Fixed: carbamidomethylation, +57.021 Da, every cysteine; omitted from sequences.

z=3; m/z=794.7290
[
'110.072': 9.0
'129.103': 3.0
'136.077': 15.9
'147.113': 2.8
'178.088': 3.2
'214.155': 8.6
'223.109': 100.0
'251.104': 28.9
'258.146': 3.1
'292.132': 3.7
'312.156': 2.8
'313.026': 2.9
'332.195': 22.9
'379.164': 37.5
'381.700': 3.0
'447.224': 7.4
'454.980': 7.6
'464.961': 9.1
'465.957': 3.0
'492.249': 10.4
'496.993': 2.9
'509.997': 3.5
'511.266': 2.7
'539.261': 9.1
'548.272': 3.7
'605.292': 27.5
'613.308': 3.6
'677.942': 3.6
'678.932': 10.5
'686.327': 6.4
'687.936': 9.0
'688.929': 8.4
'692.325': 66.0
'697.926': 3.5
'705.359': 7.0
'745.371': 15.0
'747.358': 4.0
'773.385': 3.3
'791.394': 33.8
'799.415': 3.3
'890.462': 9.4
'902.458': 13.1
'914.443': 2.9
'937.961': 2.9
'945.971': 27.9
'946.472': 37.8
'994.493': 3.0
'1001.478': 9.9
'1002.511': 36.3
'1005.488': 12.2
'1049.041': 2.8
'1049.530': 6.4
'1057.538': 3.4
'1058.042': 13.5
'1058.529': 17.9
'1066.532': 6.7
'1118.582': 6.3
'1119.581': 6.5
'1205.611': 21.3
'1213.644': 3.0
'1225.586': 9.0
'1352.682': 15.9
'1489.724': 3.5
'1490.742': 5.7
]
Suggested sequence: SYQLSSNLHFSLDVVSGTDGQK
Confidence: 0.99
Lower-ranked matches: none found
Molecular formula: C103H160N28O37; Mass error: +6.4 ppm; Share of listed intensity explained: 77%; From protein: Protocadherin gamma-A5 (PCDHGA5, Q9Y5G8); Position in protein: 169-190; Species: Homo sapiens
Assigned peaks:
[
'110.072': 9.0 immonium H
'129.103': 3.0 y1-H2O
'136.077': 15.9 immonium Y
'147.113': 2.8 y1
'178.088': 3.2 none
'214.155': 8.6 none
'223.109': 100.0 a2
'251.104': 28.9 b2
'258.146': 3.1 y2-NH3
'292.132': 3.7 int YQ
'312.156': 2.8 none
'313.026': 2.9 none
'332.195': 22.9 y3
'379.164': 37.5 b3
'381.700': 3.0 none
'447.224': 7.4 y4
'454.980': 7.6 none
'464.961': 9.1 none
'465.957': 3.0 none
'492.249': 10.4 b4
'496.993': 2.9 none
'509.997': 3.5 none
'511.266': 2.7 none
'539.261': 9.1 none
'548.272': 3.7 y5
'605.292': 27.5 y6
'613.308': 3.6 none
'677.942': 3.6 none
'678.932': 10.5 none
'686.327': 6.4 none
'687.936': 9.0 none
'688.929': 8.4 none
'692.325': 66.0 y7
'697.926': 3.5 none
'705.359': 7.0 none
'745.371': 15.0 y14++
'747.358': 4.0 none
'773.385': 3.3 y8-H2O
'791.394': 33.8 y8
'799.415': 3.3 none
'890.462': 9.4 y9
'902.458': 13.1 y17++
'914.443': 2.9 none
'937.961': 2.9 none
'945.971': 27.9 y18++
'946.472': 37.8 y18++ 13C
'994.493': 3.0 none
'1001.478': 9.9 none
'1002.511': 36.3 y19++
'1005.488': 12.2 y10
'1049.041': 2.8 none
'1049.530': 6.4 none
'1057.538': 3.4 y20-H2O++
'1058.042': 13.5 y20-NH3++
'1058.529': 17.9 none
'1066.532': 6.7 y20++
'1118.582': 6.3 y11
'1119.581': 6.5 y11 13C
'1205.611': 21.3 y12
'1213.644': 3.0 none
'1225.586': 9.0 none
'1352.682': 15.9 y13
'1489.724': 3.5 y14
'1490.742': 5.7 none
]

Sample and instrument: Organism(s): Homo sapiens. Proteolytic enzyme: trypsin. Fragmentation | HCD.